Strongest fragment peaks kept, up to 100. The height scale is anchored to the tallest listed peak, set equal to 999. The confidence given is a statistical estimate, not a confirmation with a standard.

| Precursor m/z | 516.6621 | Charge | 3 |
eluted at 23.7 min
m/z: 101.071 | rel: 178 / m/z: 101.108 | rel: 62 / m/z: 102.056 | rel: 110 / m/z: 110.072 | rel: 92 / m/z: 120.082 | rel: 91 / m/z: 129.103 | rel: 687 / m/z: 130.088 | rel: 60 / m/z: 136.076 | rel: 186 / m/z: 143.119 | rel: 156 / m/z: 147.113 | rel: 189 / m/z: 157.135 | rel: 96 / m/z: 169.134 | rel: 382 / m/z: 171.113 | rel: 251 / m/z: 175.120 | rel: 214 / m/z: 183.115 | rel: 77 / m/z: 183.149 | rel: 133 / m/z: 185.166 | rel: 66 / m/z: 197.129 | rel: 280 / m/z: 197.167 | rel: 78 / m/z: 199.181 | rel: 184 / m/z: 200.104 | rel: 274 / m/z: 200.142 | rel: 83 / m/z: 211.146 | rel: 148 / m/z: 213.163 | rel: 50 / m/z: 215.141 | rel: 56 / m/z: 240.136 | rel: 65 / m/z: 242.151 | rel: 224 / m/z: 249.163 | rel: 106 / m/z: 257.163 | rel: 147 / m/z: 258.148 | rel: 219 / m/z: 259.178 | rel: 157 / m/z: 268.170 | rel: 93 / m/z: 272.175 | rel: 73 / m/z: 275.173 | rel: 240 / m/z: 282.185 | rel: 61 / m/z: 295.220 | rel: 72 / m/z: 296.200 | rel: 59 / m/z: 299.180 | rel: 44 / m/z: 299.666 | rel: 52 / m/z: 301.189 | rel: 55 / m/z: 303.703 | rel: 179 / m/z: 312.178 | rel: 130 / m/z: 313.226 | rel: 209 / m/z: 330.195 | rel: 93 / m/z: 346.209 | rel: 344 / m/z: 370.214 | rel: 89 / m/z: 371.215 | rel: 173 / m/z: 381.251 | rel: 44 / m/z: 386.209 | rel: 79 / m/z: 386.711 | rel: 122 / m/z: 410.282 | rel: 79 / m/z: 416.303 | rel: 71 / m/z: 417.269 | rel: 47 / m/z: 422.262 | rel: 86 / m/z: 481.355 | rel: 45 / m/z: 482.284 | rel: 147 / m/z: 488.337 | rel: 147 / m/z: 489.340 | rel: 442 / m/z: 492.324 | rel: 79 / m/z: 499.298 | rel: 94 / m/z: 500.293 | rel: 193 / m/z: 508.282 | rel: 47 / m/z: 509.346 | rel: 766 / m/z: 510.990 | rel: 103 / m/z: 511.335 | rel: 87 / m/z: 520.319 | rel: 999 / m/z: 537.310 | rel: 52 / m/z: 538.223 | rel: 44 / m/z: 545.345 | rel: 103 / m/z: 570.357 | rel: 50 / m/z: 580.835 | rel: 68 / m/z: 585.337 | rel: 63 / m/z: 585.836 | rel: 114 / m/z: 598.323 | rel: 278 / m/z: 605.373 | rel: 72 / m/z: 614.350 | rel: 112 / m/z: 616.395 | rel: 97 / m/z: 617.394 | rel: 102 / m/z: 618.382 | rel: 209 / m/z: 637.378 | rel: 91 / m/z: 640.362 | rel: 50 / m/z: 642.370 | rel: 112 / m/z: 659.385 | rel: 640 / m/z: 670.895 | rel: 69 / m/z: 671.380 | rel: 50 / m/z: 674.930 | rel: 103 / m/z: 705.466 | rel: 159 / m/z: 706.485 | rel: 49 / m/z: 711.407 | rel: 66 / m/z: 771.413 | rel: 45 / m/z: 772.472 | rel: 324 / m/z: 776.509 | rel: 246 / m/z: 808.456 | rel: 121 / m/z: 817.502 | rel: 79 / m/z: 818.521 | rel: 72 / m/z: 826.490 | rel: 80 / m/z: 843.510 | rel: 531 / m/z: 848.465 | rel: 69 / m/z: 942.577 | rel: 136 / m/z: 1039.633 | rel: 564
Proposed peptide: KALPVPVAINELKR
Estimated confidence: near certain, 99%
Molecular formula: C71H126N20O18 | Precursor error: +5.5 ppm | Backbone bonds with an ion: 11 of 13 | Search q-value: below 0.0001 | Protein: HDIG domain-containing protein (SAMN02745219_00016, A0A1M6A5H9) | Position in protein: 293-306
Marked peaks:
a1: 101.108
immonium E: 102.056
internal VA-CO: 143.119
internal VA: 171.113
y1: 175.120
b2-NH3: 183.115
internal LP-CO: 183.149
b4-NH3++: 197.129
b2: 200.142
internal LP: 211.146
internal ALP: 282.185
b3-H2O: 295.220
b3-NH3: 296.200
b6++: 303.703
b3: 313.226
y5++: 330.195
internal ALPV: 381.251
b4: 410.282
y3: 416.303
y7++: 422.262
a5: 481.355
b5-NH3: 492.324
b5: 509.346
precursor-NH3+++: 510.990
y9++: 520.319
y4: 545.345
y11++: 618.382
y5-NH3: 642.370
y5: 659.385
y12++: 674.930
b7: 705.466
y6: 772.472
b8: 776.509
y7-NH3: 826.490
y7: 843.510
y8: 942.577
y9: 1039.633

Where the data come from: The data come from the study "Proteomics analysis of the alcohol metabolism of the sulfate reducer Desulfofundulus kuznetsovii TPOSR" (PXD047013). Material from Desulfofundulus sp. TPOSR was analysed. Sample conditions: strain: TPOSR (DSM 110707); genome: GCF_011393055.1; material: cells; treatment: lactate (20 mM) as electron donor; time: mid-exponential phase. Digestion enzyme: trypsin. Instrument = Orbitrap Exploris 480; fragmentation = HCD.